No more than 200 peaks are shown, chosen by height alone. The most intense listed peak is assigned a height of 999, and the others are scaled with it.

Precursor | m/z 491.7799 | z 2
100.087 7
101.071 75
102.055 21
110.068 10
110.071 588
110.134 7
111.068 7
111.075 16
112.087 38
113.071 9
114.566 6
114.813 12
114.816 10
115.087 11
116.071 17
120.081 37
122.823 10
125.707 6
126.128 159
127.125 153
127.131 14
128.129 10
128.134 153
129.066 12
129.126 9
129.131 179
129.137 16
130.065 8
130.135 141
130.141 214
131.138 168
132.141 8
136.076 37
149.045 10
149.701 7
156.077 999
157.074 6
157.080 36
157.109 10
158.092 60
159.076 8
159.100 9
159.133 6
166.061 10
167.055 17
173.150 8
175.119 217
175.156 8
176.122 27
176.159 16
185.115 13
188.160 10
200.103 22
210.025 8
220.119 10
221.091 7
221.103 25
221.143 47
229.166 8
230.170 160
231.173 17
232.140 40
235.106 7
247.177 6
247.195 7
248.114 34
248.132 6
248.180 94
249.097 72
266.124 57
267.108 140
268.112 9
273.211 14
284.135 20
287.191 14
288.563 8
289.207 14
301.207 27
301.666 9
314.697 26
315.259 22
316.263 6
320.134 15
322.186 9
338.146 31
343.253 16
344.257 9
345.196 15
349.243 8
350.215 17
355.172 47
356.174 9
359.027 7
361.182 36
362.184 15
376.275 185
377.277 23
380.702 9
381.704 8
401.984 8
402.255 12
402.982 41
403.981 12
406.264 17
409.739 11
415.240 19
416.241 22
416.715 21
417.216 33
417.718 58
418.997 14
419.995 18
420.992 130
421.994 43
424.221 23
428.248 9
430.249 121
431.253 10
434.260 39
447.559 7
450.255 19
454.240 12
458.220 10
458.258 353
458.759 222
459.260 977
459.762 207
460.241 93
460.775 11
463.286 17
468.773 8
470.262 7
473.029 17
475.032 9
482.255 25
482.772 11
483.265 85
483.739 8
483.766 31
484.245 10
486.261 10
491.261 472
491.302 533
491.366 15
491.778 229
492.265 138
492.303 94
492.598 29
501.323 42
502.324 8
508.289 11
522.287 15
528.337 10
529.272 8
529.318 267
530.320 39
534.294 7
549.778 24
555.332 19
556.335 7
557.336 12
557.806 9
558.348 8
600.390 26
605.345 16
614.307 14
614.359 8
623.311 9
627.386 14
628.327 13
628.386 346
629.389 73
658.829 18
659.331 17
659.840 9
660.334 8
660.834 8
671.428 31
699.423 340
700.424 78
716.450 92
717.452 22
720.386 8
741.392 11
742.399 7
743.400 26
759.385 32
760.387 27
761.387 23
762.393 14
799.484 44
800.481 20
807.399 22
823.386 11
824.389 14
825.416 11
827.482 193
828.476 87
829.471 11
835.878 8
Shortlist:
#1 [+229.1629]-AEVVAQH: 0.99
Modified residues: a TMT 6/10/11-plex tag on the N-terminus; Theoretical neutral mass: 981.5446 Da; Bond coverage: 6 of 6; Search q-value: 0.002; Measured neutral mass: 981.545 Da; Termini: one end was not made by the enzyme; Order not fixed by the main ion series: none
Annotation: 156.08 y1, 284.14 y2, 355.17 y3, 454.24 y4, 301.21 b1, 430.25 b2, 529.32 b3, 628.39 b4, 699.42 b5, 827.48 b6, 266.12 y2-H2O, 267.11 y2-NH3, 338.15 y3-NH3, 273.21 a1, 402.26 a2, 501.32 a3, 600.39 a4, 671.43 a5, 799.48 a6, 482.77 parent-H2O(2+), 483.27 parent-NH3(2+), 491.78 parent(2+), 200.10 internal-AQ, 101.07 imm(Q), 102.06 imm(E), 110.07 imm(H), 230.17 intact tag, 126.13 reporter ion, 127.13 reporter ion, 127.13 reporter ion, 128.13 reporter ion, 128.13 reporter ion, 129.13 reporter ion, 129.13 reporter ion, 129.14 reporter ion, 130.14 reporter ion, 130.14 reporter ion, 131.14 reporter ion, 111.08 imm(H) isotope, 132.14 reporter ion isotope, 157.08 y1 isotope, 231.17 intact tag isotope, 268.11 y2-NH3 isotope, 356.17 y3 isotope, 431.25 b2 isotope, 483.77 parent-NH3(2+) isotope, 502.32 a3 isotope, 530.32 b3 isotope, 629.39 b4 isotope, 700.42 b5 isotope, 800.48 a6 isotope

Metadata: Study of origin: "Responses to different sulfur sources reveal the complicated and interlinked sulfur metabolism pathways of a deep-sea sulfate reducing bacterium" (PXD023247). Derived from Oceanidesulfovibrio marinus. enzyme=trypsin. These are HCD spectra acquired on Q Exactive Plus.